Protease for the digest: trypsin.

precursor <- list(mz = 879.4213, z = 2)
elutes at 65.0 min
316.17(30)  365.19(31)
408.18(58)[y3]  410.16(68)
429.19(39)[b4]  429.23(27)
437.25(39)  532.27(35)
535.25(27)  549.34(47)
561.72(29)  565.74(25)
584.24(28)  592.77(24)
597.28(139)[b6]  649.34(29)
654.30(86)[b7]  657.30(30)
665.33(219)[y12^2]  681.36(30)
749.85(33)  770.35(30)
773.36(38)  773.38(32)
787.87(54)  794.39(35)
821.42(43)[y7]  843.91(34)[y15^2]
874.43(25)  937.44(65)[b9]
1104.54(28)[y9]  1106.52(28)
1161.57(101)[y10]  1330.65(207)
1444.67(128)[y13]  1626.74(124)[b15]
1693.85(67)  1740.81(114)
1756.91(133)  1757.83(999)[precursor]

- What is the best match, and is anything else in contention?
  ALEDPAGPWGDKIM[Oxidation]EL, 99%

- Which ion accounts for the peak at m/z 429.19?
  Peak m/z 429.19 -> b4: the first 4 residues (ALED), charge 1+.

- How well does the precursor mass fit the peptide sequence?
  The calculated m/z is 879.4244, so the error is -3.5 ppm.

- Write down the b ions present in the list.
  b4, b6, b7, b9 and b15.

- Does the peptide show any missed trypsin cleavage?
  Cleavage was missed after K12, for a total of 1.